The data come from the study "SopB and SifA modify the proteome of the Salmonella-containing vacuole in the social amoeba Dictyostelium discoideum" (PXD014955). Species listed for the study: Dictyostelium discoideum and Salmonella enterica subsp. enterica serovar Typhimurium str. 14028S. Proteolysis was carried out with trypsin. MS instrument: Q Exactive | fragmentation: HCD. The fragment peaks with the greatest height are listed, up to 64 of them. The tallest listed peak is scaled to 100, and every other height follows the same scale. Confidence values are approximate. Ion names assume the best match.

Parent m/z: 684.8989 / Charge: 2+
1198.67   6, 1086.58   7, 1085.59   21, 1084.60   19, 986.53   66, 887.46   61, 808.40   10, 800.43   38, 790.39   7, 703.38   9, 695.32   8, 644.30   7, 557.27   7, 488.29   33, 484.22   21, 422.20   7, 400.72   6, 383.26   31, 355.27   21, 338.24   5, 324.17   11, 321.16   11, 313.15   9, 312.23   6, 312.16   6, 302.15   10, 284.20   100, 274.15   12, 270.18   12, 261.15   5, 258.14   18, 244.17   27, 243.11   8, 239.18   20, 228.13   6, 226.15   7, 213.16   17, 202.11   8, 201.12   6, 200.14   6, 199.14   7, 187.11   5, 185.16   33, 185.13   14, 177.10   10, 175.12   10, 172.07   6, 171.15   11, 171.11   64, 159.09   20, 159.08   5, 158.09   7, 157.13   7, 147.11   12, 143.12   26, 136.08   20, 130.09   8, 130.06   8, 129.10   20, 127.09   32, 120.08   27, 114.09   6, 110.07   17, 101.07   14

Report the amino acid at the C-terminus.
It is lysine (K).

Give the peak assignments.
147.11 y1
244.17 y2
488.29 y4
703.38 y6
800.43 y7
400.72 y7^2+
887.46 y8
986.53 y9
1085.59 y10
1198.67 y11
171.11 b2
284.20 b3
383.26 b4
129.10 y1-H2O
130.09 y1-NH3
226.15 y2-H2O
143.12 a2
355.27 a4
157.13 int. AL-CO
171.15 int. VV-CO
185.13 int. AL
185.16 int. LV-CO
187.11 int. VS
199.14 int. VV
213.16 int. LV
312.23 int. LVV
313.15 int. PTN
557.27 int. PTNPF
120.08 F immonium

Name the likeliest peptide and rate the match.
1. VALVVSPTNPFPK: 0.99

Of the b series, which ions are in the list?
b2, b3 and b4.

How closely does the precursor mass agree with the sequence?
Using the theoretical m/z of 684.8979, one obtains an error of +1.4 ppm.

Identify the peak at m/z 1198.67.
The signal at m/z 1198.67 is annotated y11: the last 11 residues (LVVSPTNPFPK), charge 1+.